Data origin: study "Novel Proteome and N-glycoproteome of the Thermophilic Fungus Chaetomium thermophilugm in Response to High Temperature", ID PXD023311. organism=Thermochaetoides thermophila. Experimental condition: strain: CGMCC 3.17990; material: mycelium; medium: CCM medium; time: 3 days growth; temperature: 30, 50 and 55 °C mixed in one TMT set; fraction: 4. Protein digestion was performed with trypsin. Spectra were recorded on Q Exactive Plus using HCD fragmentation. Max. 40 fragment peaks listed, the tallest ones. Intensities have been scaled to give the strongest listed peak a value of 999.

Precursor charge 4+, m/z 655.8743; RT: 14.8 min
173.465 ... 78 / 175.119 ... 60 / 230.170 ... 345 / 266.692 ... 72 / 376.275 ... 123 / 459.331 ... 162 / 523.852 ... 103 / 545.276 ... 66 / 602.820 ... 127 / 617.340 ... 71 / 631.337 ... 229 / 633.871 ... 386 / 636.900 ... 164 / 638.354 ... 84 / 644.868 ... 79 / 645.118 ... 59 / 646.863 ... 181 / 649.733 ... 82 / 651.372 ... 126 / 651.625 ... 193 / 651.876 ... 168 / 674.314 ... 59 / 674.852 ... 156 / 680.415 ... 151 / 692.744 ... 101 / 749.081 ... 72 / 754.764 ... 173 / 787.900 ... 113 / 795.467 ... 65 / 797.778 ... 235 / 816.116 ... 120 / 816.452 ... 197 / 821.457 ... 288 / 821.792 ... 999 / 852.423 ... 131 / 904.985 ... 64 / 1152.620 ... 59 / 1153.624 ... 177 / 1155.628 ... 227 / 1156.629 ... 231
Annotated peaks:
* 376.275 = y1
* 459.331 = y4++
* 523.852 = y5++
* 636.900 = y7++
* 680.415 = y8++
* 795.467 = y10++
* 649.733 = y11+++
* 692.744 = y12+++
* 754.764 = y14+++
* 545.276 = b3
* 674.314 = b4
* 631.337 = b7++
* 674.852 = b8++
* 787.900 = b10++
* 852.423 = b11++
* 749.081 = b14+++
* 651.372 = parent-H2O++++
* 651.625 = parent-NH3++++
* 230.170 = tag ion
* 651.876 = parent-NH3++++ iso1
Best candidate: [TMT6plex]-EGEEK[TMT6plex]TESPEEALK[TMT6plex]K[TMT6plex] [99%]
Theoretical neutral mass: 2619.4779 Da | Error: -3.7 ppm | Matched intensity: 42% | Backbone bonds with an ion: 9 of 14 | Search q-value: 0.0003 | Observed mass: 2619.468 Da